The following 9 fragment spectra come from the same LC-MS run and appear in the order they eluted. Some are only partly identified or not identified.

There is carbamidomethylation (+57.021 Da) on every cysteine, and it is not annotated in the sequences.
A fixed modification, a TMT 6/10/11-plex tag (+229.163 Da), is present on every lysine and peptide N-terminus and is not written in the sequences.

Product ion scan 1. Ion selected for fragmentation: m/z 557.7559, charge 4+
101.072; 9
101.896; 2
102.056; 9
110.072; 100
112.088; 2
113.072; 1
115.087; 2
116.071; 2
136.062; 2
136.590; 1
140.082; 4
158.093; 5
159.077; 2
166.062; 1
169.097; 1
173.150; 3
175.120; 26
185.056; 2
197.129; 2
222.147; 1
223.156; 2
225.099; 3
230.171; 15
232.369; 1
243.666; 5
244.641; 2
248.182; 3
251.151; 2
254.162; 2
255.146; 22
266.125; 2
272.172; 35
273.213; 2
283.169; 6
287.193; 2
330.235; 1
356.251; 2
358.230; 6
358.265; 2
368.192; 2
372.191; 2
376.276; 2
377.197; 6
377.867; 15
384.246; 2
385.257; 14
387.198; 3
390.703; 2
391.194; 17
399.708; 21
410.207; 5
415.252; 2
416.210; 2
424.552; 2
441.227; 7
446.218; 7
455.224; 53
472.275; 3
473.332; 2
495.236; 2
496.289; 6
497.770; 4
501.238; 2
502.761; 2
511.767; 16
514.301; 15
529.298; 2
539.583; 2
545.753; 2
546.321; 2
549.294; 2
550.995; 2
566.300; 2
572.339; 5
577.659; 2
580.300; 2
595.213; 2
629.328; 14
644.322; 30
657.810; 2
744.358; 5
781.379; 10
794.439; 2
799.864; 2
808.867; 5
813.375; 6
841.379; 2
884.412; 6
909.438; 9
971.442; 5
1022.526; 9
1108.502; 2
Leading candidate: QGGGDHQIHSAS[Phospho]DDEIPR (0.95)
Share of listed intensity explained: 76%
Peak identities: 175.120: y1 +R, 272.172: y2 +P, 136.590: y2 2+, 385.257: y3 +I, 514.301: y4 +E, 629.328: y5 +D, 744.358: y6 +D, 358.230: b1 +Q, 415.252: b2 +G, 472.275: b3 +G, 529.298: b4 +G, 644.322: b5 +D, 781.379: b6 +H, 391.194: b6 2+, 909.438: b7 +Q, 455.224: b7 2+, 1022.526: b8 +I, 511.767: b8 2+, 580.300: b9 2+ +H, 387.198: b9 3+, 416.210: b10 3+ +S, 158.093: y1-NH3, 254.162: y2-H2O, 255.146: y2-NH3, 496.289: y4-H2O, 813.375: y7-H3PO4, 884.412: y8-H3PO4, 971.442: y9-H3PO4, 1108.502: y10-H3PO4, 446.218: b7-H2O 2+, 502.761: b8-H2O 2+, 808.867: b14-H3PO4 2+, 330.235: a1, 159.077: internal SA, 223.156: internal IH-CO, 225.099: internal HS, 251.151: internal IH, 266.125: internal HQ, 101.072: imm(Q), 102.056: imm(E), 110.072: imm(H), 112.088: imm(R-NH3), 230.171: tag ion

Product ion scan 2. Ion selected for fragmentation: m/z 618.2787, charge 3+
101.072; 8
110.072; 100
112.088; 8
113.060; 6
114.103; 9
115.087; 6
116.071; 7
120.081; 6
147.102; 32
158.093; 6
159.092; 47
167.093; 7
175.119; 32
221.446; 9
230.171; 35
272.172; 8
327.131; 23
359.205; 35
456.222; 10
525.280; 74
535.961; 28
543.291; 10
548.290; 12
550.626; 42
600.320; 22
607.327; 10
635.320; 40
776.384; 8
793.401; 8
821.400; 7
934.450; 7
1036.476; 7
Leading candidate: SSSGSWGTGGHPS[Phospho]PSR (0.98)
Share of listed intensity explained: 64%
Peak identities: 175.119: y1 +R, 359.205: y3 +PS, 548.290: b4, 635.320: b5 +S, 821.400: b6 +W, 158.093: y1-NH3, 525.280: y5-H3PO4, 776.384: y8-H3PO4, 934.450: y10-H3PO4, 607.327: a5, 793.401: a6, 110.072: imm(H), 112.088: imm(R-NH3), 159.092: imm(W), 230.171: tag ion

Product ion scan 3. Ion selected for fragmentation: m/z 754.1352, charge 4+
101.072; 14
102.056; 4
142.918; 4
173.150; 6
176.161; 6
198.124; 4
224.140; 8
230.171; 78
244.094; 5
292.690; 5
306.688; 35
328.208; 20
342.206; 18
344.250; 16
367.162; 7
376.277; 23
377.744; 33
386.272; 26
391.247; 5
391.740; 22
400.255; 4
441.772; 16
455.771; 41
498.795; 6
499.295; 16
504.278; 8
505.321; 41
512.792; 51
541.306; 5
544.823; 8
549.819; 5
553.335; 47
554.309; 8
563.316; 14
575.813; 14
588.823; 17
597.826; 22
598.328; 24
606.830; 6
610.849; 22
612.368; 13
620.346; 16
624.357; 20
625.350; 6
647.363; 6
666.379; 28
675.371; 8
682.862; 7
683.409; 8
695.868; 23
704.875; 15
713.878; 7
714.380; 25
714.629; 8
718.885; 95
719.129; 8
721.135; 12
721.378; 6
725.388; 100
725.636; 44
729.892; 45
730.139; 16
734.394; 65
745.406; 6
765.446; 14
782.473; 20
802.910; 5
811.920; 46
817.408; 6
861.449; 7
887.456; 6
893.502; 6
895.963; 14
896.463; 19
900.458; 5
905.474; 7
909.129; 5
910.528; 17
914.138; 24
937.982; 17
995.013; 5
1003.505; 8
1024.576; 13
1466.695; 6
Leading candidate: RPEAVQNTS[Phospho]VDASEDQKDEK (0.90); alternatively RPEAVQNT[Phospho]SVDASEDQKDEK (0.10)
The peaks do not settle the modification site.
Share of listed intensity explained: 56%
Peak identities for the leading candidate: 376.277: y1 +K, 505.321: y2 +E, 620.346: y3 +D, 553.335: y5 2+ +QK, 610.849: y6 2+ +D, 675.371: y7 2+ +E, 718.885: y8 2+ +S, 811.920: y10 2+ +DA, 861.449: y11 2+ +V, 386.272: b1 +R, 612.368: b3 +PE, 306.688: b3 2+, 683.409: b4 +A, 342.206: b4 2+, 782.473: b5 +V, 391.740: b5 2+, 910.528: b6 +Q, 455.771: b6 2+, 1024.576: b7 +N, 512.792: b7 2+, 563.316: b8 2+ +T, 544.823: y5-NH3 2+, 745.406: y9-H2O 2+, 802.910: y10-H2O 2+, 895.963: y12-H3PO4 2+, 1003.505: y14-H3PO4 2+, 666.379: b4-NH3, 765.446: b5-NH3, 893.502: b6-NH3, 504.278: b7-NH3 2+, 554.309: b8-H2O 2+, 597.826: b9-H3PO4 2+, 647.363: b10-H3PO4 2+, 704.875: b11-H3PO4 2+, 244.094: internal DQ, 101.072: imm(Q), 102.056: imm(E), 230.171: tag ion, 598.328: b9-H3PO4 2+ isotope, 896.463: y12-H3PO4 2+ isotope

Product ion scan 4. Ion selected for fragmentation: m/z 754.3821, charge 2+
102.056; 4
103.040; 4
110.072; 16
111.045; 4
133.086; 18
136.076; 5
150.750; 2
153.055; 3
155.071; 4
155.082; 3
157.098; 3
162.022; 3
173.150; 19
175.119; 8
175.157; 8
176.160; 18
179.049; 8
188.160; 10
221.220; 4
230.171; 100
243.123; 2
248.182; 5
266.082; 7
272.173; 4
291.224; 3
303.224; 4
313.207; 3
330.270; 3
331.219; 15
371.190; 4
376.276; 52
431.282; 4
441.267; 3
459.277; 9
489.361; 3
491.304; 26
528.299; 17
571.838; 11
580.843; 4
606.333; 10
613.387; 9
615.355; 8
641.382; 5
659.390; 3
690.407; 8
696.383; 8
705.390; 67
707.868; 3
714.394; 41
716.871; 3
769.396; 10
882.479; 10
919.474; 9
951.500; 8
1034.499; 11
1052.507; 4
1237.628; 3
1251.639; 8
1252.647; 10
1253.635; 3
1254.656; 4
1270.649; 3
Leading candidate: TQS[Phospho]IYDDK (0.99)
Share of listed intensity explained: 55%
Peak identities: 376.276: y1 +K, 491.304: y2 +D, 606.333: y3 +D, 769.396: y4 +Y, 882.479: y5 +I, 331.219: b1 +T, 459.277: b2 +Q, 951.500: y6-H3PO4, 441.267: b2-H2O, 528.299: b3-H3PO4, 641.382: b4-H3PO4, 919.474: b6-H3PO4, 1034.499: b7-H3PO4, 303.224: a1, 431.282: a2, 705.390: p-H3PO4 2+, 136.076: imm(Y), 230.171: tag ion

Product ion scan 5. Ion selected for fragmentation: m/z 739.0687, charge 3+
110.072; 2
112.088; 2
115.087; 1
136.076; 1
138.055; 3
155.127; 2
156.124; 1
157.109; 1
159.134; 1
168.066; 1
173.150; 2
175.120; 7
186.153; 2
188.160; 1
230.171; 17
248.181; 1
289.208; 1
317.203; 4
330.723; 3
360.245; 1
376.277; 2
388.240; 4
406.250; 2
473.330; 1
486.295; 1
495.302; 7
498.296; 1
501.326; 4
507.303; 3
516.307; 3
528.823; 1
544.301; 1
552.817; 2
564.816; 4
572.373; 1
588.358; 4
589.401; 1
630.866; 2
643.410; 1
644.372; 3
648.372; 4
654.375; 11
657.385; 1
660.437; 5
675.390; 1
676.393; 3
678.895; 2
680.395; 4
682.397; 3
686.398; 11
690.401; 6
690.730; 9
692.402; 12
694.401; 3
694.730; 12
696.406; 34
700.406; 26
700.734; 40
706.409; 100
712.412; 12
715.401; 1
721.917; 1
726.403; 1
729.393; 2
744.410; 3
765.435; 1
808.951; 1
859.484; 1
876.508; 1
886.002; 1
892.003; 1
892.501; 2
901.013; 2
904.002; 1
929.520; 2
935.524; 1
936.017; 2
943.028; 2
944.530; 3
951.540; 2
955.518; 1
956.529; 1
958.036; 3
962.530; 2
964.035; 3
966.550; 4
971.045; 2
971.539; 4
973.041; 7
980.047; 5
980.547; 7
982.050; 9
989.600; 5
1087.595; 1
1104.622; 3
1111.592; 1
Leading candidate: SALSSS[Phospho]LRDLSEAGKR (0.98)
Share of listed intensity explained: 42%
Peak identities: 175.120: y1 +R, 589.401: y3 +GK, 660.437: y4 +A, 330.723: y4 2+, 876.508: y6 +SE, 989.600: y7 +L, 495.302: y7 2+, 1104.622: y8 +D, 552.817: y8 2+, 630.866: y9 2+ +R, 317.203: b1 +S, 388.240: b2 +A, 501.326: b3 +L, 588.358: b4 +S, 675.390: b5 +S, 157.109: y1-H2O, 572.373: y3-NH3, 643.410: y4-NH3, 859.484: y6-NH3, 486.295: y7-H2O 2+, 1087.595: y8-NH3, 544.301: y8-NH3 2+, 678.895: y10-NH3 2+, 721.917: y11-H3PO4 2+, 765.435: y12-H3PO4 2+, 808.951: y13-H3PO4 2+, 901.013: y15-H3PO4 2+, 657.385: b5-H2O, 744.410: b6-H3PO4, 507.303: b8-H3PO4 2+, 564.816: b9-H3PO4 2+, 729.393: b12-H3PO4 2+, 289.208: a1, 360.245: a2, 473.330: a3, 706.409: p-H3PO4 3+, 112.088: imm(R-NH3), 230.171: tag ion

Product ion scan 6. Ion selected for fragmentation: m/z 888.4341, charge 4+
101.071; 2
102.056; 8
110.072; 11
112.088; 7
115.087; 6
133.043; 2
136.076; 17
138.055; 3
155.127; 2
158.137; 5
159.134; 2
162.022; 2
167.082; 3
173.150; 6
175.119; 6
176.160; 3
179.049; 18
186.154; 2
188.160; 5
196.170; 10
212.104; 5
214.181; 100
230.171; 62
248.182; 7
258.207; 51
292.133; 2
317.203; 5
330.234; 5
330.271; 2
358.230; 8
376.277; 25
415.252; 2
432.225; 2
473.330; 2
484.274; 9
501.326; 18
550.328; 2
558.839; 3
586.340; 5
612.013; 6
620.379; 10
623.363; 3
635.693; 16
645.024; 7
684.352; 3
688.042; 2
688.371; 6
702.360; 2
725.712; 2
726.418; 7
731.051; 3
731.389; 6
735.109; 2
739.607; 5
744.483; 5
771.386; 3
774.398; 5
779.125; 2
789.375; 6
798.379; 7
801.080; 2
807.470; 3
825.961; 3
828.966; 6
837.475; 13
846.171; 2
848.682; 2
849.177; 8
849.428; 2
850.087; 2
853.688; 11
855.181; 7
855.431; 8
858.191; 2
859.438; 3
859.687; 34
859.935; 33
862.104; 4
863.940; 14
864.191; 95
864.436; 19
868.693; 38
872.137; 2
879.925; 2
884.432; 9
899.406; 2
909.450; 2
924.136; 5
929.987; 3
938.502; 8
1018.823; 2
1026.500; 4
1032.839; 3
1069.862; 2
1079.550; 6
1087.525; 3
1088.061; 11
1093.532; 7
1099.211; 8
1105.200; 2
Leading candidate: QGS[Phospho]AESYTSRPSDSDVSLEEDREALRK (0.50); alternatively QGSAES[Phospho]YTSRPSDSDVSLEEDREALRK (0.20); alternatively QGSAESY[Phospho]TSRPSDSDVSLEEDREALRK (0.10); alternatively something else (0.20)
The peaks do not settle the modification site.
Peak identities for the leading candidate: 376.277: y1 +K, 501.326: y6 2+, 558.839: y7 2+ +D, 623.363: y8 2+ +E, 837.475: y12 2+, 938.502: y14 2+ +SD, 1088.061: y17 2+ +PSD, 725.712: y17 3+, 358.230: b1 +Q, 415.252: b2 +G, 550.328: y7-NH3 2+, 828.966: y12-NH3 2+, 929.987: y14-NH3 2+, 1079.550: y17-NH3 2+, 484.274: b3-H3PO4, 684.352: b5-H3PO4, 771.386: b6-H3PO4, 789.375: b13-H3PO4 2+, 330.234: a1, 863.940: p-H3PO4 4+, 101.071: imm(Q), 102.056: imm(E), 112.088: imm(R-NH3), 136.076: imm(Y), 230.171: tag ion

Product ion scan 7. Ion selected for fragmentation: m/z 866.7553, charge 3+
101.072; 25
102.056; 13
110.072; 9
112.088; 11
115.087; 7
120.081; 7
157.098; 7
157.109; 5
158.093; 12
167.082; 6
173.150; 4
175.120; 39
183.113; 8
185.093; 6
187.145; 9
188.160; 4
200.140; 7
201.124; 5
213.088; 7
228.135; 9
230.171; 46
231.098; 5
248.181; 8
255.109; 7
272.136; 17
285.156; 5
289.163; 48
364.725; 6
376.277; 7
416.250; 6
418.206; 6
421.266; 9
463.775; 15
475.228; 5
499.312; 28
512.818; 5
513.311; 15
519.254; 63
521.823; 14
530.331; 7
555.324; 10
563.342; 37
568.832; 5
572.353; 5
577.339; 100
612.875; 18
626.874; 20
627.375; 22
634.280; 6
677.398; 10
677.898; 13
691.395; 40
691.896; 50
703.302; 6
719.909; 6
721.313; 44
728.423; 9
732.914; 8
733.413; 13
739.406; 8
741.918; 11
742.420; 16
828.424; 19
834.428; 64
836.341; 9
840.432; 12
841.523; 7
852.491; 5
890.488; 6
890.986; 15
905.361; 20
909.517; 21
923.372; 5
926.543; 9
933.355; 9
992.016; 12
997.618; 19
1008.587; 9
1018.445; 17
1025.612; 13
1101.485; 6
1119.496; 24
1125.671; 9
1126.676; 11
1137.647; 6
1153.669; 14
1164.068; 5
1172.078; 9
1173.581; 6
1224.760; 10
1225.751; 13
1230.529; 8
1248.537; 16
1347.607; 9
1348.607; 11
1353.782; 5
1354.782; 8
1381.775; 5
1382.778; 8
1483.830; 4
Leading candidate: WRPSIGVQVETIS[Phospho]DSDTENR (0.90); alternatively WRPSIGVQVET[Phospho]ISDSDTENR (0.05)
The peaks do not settle the modification site.
Share of listed intensity explained: 69%
Peak identities for the leading candidate: 175.120: y1 +R, 289.163: y2 +N, 418.206: y3 +E, 519.254: y4 +T, 634.280: y5 +D, 721.313: y6 +S, 836.341: y7 +D, 416.250: b1 +W, 572.353: b2 +R, 926.543: b6, 463.775: b6 2+, 1025.612: b7 +V, 513.311: b7 2+, 1153.669: b8 +Q, 577.339: b8 2+, 626.874: b9 2+ +V, 1381.775: b10 +E, 691.395: b10 2+, 741.918: b11 2+ +T, 157.109: y1-H2O, 158.093: y1-NH3, 272.136: y2-NH3, 703.302: y6-H2O, 905.361: y8-H3PO4, 1018.445: y9-H3PO4, 1119.496: y10-H3PO4, 1248.537: y11-H3PO4, 1347.607: y12-H3PO4, 555.324: b2-NH3, 739.406: b4-NH3, 852.491: b5-NH3, 909.517: b6-NH3, 1008.587: b7-NH3, 732.914: b11-H2O 2+, 733.413: b11-NH3 2+, 890.488: b14-H3PO4 2+, 997.618: a7, 1125.671: a8, 1353.782: a10, 157.098: internal GV, 167.082: internal PS-H2O, 183.113: internal SI-H2O, 185.093: internal PS, 200.140: internal VQ-CO, 201.124: internal SI, 213.088: internal ET-H2O, 228.135: internal VQ, 231.098: internal ET, 285.156: internal GVQ, 101.072: imm(Q), 102.056: imm(E), 112.088: imm(R-NH3), 230.171: tag ion, 627.375: b9 2+ isotope, 691.896: b10 2+ isotope, 742.420: b11 2+ isotope, 1126.676: a8 isotope, 1348.607: y12-H3PO4 isotope, 1382.778: b10 isotope

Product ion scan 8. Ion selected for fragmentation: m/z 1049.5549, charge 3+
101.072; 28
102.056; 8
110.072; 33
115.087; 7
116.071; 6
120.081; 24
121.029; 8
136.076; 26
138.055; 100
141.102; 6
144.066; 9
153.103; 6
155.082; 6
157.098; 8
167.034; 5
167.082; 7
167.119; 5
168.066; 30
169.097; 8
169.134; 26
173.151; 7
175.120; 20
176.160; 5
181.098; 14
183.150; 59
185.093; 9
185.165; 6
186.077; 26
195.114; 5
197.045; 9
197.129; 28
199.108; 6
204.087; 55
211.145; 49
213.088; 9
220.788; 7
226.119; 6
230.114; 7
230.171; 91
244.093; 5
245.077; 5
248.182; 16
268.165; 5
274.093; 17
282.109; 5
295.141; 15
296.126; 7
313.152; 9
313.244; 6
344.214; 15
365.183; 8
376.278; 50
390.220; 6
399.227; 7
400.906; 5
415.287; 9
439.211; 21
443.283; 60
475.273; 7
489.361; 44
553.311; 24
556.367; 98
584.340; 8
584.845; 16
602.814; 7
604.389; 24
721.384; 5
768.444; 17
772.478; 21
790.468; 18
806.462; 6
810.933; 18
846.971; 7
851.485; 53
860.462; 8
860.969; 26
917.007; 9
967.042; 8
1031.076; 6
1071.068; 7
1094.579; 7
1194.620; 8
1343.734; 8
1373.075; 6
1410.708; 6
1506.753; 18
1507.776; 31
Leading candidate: NVIPDT[Phospho]PPSTPLVPSQTSSEWDIK (0.75); alternatively NVIPDTPPST[Phospho]PLVPSQTSSEWDIK (0.10); alternatively something else (0.15)
The peaks do not settle the modification site.
Peak identities for the leading candidate: 376.278: y1 +K, 489.361: y2 +I, 604.389: y3 +D, 790.468: y4 +W, 1194.620: y8, 344.214: b1 +N, 443.283: b2 +V, 556.367: b3 +I, 768.444: b5 +PD, 851.485: b6-H3PO4, 415.287: a2, 295.141: internal PSQ-H2O, 313.152: internal PSQ, 399.227: internal STPL, 101.072: imm(Q), 102.056: imm(E), 230.171: tag ion

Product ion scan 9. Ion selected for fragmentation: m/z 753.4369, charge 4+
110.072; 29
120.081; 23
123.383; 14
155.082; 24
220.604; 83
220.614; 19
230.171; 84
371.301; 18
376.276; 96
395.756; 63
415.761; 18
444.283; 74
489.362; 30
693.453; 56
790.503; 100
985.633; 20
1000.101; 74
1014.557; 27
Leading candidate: KQDDS[Phospho]PPRPIIGPALPPGFIK (0.90)
Share of listed intensity explained: 70%
Peak identities: 376.276: y1 +K, 489.362: y2 +I, 693.453: y4 +GF, 790.503: y5 +P, 395.756: y5 2+, 444.283: y6 2+ +P, 415.761: b3 2+ +KQD, 1014.557: b5-H3PO4, 155.082: internal GP, 120.081: imm(F), 230.171: tag ion

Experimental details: The sample originates from Mus musculus. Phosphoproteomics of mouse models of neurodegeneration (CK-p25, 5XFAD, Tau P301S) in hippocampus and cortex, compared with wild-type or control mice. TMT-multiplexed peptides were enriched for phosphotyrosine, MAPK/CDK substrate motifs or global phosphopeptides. Experimental condition: method: TMT labelled, phosphopeptide enrichment, LC-MS/MS. The digestion used trypsin. The technique used to fragment the peptides was HCD.